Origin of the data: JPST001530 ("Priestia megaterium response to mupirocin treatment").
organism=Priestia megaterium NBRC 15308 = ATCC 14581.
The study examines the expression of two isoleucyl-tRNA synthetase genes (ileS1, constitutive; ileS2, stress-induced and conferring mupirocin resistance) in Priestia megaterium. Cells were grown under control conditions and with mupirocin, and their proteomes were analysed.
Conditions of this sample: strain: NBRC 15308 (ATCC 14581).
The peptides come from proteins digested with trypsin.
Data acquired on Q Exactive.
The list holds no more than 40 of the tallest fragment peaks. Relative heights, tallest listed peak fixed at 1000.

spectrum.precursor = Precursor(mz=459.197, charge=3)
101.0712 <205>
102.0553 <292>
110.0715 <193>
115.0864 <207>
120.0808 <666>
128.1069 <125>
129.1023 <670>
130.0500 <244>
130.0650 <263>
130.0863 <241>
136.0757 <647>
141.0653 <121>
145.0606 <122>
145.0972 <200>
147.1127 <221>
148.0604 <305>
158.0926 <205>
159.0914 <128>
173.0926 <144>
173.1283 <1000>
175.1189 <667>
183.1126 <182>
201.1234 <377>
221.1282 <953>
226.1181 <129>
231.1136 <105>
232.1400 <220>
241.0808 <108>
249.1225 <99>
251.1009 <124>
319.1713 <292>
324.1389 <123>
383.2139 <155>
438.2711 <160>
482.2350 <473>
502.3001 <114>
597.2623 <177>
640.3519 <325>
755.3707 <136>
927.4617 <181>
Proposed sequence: GSEDFTAADYSGR
Confidence: near certain
Lower-ranked matches: none in contention
Bonds covered: 6 of 12
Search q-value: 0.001
Organism: Priestia megaterium
Neutral mass: 1374.569 Da
Ion assignments: y1 +R 175.12 | y2 +G 232.14 | y3 +S 319.17 | y4 +Y 482.24 | y5 +D 597.26 | b2 +GS 145.06 | y1-NH3 158.09 | immonium E 102.06 | immonium F 120.08 | immonium Y 136.08